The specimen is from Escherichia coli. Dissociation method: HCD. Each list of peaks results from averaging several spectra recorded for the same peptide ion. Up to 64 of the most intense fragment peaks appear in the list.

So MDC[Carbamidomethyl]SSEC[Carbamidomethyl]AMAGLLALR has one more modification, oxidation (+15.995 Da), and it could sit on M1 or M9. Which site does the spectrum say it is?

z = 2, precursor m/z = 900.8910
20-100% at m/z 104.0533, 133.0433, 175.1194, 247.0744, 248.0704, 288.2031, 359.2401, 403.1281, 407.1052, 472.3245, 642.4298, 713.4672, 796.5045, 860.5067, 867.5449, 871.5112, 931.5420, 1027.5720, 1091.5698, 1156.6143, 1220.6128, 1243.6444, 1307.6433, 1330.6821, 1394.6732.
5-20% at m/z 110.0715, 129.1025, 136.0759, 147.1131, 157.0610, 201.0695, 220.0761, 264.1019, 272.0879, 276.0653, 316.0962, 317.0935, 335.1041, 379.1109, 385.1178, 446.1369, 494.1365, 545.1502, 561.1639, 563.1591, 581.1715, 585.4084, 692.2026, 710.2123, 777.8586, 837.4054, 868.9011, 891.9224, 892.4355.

The position is M9, as in MDC[Carbamidomethyl]SSEC[Carbamidomethyl]AM[Oxidation]AGLLALR. ion(s): b3 at 407.1052, y9 at 931.5420 and y10 at 1091.5698 | fits: M9 | does not fit: M1.

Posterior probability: 99%
Marked peaks:
- y1 +R, 175.1194
- y2 +L, 288.2031
- y3 +A, 359.2401
- y4 +L, 472.3245
- y5 +L, 585.4084
- y6 +G, 642.4298
- y7 +A, 713.4672
- y8 +M[Oxidation], 860.5067
- y9 +A, 931.5420
- y10 +C[Carbamidomethyl], 1091.5698
- y11 +E, 1220.6128
- y12 +S, 1307.6433
- y13 +S, 1394.6732
- y14(2+) +C[Carbamidomethyl], 777.8586
- b2 +MD, 247.0744
- b3 +C[Carbamidomethyl], 407.1052
- b4 +S, 494.1365
- b5 +S, 581.1715
- b6 +E, 710.2123
- y8-CH4SO, 796.5045
- y9-CH4SO, 867.5449
- y10-CH4SO, 1027.5720
- y11-CH4SO, 1156.6143
- y12-CH4SO, 1243.6444
- y13-CH4SO, 1330.6821
- b5-H2O, 563.1591
- b6-H2O, 692.2026
- a3, 379.1109
- p-CH4SO(2+), 868.9011
- internal C[Carbamidomethyl]S-CO, 220.0761
- internal C[Carbamidomethyl]S, 248.0704
- internal DC[Carbamidomethyl], 276.0653
- internal C[Carbamidomethyl]SS-H2O, 317.0935
- internal C[Carbamidomethyl]SS, 335.1041
- imm. M, 104.0533
- imm. C(cam), 133.0433